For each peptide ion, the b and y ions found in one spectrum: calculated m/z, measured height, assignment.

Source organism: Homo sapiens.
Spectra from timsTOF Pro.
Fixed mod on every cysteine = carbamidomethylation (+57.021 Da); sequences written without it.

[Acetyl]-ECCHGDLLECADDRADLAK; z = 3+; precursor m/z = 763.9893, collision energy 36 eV
331.234 52 y3
401.118 68 b6^2+
446.261 10 y4
452.230 77 y8^2+
487.749 23 y9^2+
567.764 29 y10^2+
629.181 51 b4
632.285 88 y11^2+
658.739 98 b10^2+
673.399 69 y6
686.202 89 b5
688.827 52 y12^2+
745.369 94 y13^2+
788.426 50 y7
801.229 50 b6
802.883 30 y14^2+
831.394 100 y15^2+
899.923 56 y16^2+
903.453 46 y8
914.313 48 b7
922.853 41 b15^2+
974.490 54 y9
979.938 72 y17^2+
980.367 89 b16^2+
1027.397 23 b8
1036.909 29 b17^2+
1072.427 68 b18^2+
1134.521 32 y10
1156.440 23 b9
1263.563 54 y11

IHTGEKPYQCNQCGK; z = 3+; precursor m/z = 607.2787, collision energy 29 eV
204.134 50 y2
251.150 70 b2
352.198 55 b3
364.165 89 y3
383.652 43 y6^2+
447.681 78 y7^2+
492.223 21 y4
527.769 45 b9^2+
577.740 77 y9^2+
606.266 46 y5
641.787 56 y10^2+
666.357 31 b6
734.819 100 y12^2+
766.297 58 y6
785.343 84 y13^2+
853.872 42 y14^2+
926.473 38 b8
1057.419 62 y8
1154.472 12 y9

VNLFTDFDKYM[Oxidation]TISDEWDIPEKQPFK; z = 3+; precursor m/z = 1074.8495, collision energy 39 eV
294.181 26 y2
327.203 50 b3
391.234 100 y3
437.245 72 y7^2+
474.271 67 b4
493.787 43 y8^2+
551.301 90 y9^2+
575.319 62 b5
647.388 56 y5
690.346 51 b6
776.430 63 y6
809.891 70 y13^2+
873.483 36 y7
916.957 41 y15^2+
968.438 96 b16^2+
986.567 13 y8
1061.477 52 b17^2+
1080.536 76 b9
1101.594 77 y9
1118.991 76 b18^2+
1136.054 26 y18^2+
1193.567 29 y19^2+
1267.101 74 y20^2+
1287.673 63 y10
1324.615 47 y21^2+
1375.139 80 y22^2+
1390.635 50 b11
1416.657 59 b23^2+
1416.716 34 y11
1448.673 71 y23^2+
1491.682 72 b12

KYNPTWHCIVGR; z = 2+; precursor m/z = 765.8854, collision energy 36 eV
232.140 85 y2
292.166 69 b2
331.209 49 y3
406.208 40 b3
444.293 56 y4
503.261 26 b4
604.309 85 b5
604.324 39 y5
741.382 100 y6
790.388 40 b6
927.447 61 b7
927.462 47 y7
1028.509 43 y8
1125.562 78 y9
1239.605 66 y10
1402.668 22 y11

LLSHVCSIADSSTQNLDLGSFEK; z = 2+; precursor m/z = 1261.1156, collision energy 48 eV
451.266 100 b4
567.277 91 y5
680.361 16 y6
797.397 79 b7
1022.515 21 y9
1096.546 79 b10
1251.622 81 y11

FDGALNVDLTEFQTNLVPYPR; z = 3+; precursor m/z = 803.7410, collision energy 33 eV
272.172 29 y2
320.124 21 b3
391.161 67 b4
435.235 16 y3
504.245 33 b5
532.288 100 y4
617.833 47 y10^2+
618.288 36 b6
631.356 82 y5
717.357 88 b7
732.878 44 y12^2+
744.440 32 y6
832.384 39 b8
858.483 50 y7
896.467 46 y15^2+
945.468 39 b9
959.531 69 y8
1046.515 36 b10
1087.589 42 y9
1131.574 7 y20^2+

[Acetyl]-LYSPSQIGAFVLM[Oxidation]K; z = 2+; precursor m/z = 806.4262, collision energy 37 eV
294.148 15 y2
319.165 35 b2
406.197 46 b3
407.232 41 y3
503.250 35 b4
506.301 25 y4
590.282 41 b5
653.369 34 y5
718.341 34 b6
724.406 26 y6
781.428 78 y7
831.425 45 b7
888.446 42 b8
894.512 100 y8
959.483 30 b9
1022.570 47 y9
1109.602 8 y10
1206.655 66 y11
1293.687 45 y12

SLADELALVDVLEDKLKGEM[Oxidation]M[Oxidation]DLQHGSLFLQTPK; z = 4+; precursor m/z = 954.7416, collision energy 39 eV
201.123 43 b2
272.160 77 b3
345.213 72 y3
387.187 83 b4
516.230 62 b5
586.356 40 y5
628.343 73 y11^2+
629.314 81 b6
684.885 97 y12^2+
700.351 51 b7
733.424 49 y6
813.435 42 b8
846.508 55 y7
912.504 42 b9
933.540 67 y8
982.466 43 y17^2+
990.562 52 y9
1020.049 100 b19^2+
1027.531 70 b10
1103.056 58 y19^2+
1127.621 56 y10
1281.140 56 b23^2+
1289.138 55 y22^2+

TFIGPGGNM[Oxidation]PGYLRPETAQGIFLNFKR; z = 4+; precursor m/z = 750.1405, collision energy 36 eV
249.123 100 b2
339.208 31 y5^2+
362.207 30 b3
412.742 63 y6^2+
419.229 25 b4
450.282 25 y3
469.285 76 y7^2+
564.325 51 y4
573.303 34 b6
630.325 18 b7
677.409 29 y5
744.367 28 b8
824.478 34 y6
838.965 48 y14^2+
852.414 26 b16^2+
891.403 11 b9
895.507 24 y15^2+
937.562 4 y7
994.583 37 y8
1005.550 22 y17^2+
1054.076 69 y18^2+
1122.642 6 y9
1127.594 24 y19^2+
1184.615 12 y20^2+
1213.126 9 y21^2+
1241.637 25 y22^2+
1477.726 4 b14
1520.822 28 y13

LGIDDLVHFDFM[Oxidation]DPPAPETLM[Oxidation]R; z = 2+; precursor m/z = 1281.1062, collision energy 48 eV
536.286 97 y4
762.381 83 y6
863.462 100 b8
1027.524 80 y9
1125.557 17 b10
1272.626 62 b11
1534.688 20 b13

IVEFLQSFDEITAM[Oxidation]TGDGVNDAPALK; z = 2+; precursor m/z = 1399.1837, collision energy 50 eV
260.197 35 y2
428.287 100 y4
489.271 9 b4
499.324 48 y5
602.355 42 b5
614.351 34 y6
728.394 36 y7
730.413 48 b6
817.445 45 b7
884.484 16 y9
999.511 33 y10
1056.532 6 y11
1079.541 16 b9
1157.580 25 y12
1208.583 26 b10
1304.615 32 y13
1321.667 28 b11
1375.652 15 y14
1422.715 6 b12
1476.700 33 y15
1493.752 20 b13
1640.788 29 b14

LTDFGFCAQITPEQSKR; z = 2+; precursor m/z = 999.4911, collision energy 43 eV
303.214 41 y2
330.166 50 b3
518.305 18 y4
534.256 32 b5
647.347 49 y5
681.324 47 b6
744.400 100 y6
841.355 16 b7
845.448 18 y7
912.392 14 b8
958.532 31 y8
1040.451 22 b9
1086.590 28 y9
1153.535 30 b10
1254.582 14 b11
1317.658 24 y11
1464.726 18 y12
1521.748 9 y13

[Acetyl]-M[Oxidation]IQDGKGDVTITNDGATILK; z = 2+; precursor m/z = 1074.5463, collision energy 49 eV
260.197 71 y2
303.137 73 b2
373.281 25 y3
474.329 86 y4
545.366 40 y5
602.387 42 y6
717.414 18 y7
731.339 91 b6
788.361 41 b7
831.457 69 y8
903.388 46 b8
932.505 83 y9
1002.456 38 b9
1045.589 34 y10
1103.504 8 b10
1146.636 100 y11
1245.705 10 y12
1360.732 8 y13
1417.753 37 y14

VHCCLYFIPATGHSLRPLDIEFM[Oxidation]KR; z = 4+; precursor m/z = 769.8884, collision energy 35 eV
237.135 22 b2
397.165 40 b3
417.175 54 b6^2+
420.226 19 y6^2+
490.710 54 b7^2+
557.196 21 b4
582.808 54 y9^2+
597.318 24 y4
670.280 49 b5
760.916 44 y12^2+
829.446 51 y13^2+
833.343 66 b6
839.444 37 y6
857.956 72 y14^2+
908.480 17 y15^2+
943.999 56 y16^2+
980.412 73 b7
992.525 100 y17^2+
1049.067 18 y18^2+
1093.496 42 b8
1122.602 9 y19^2+
1164.608 38 y9
1261.586 22 b10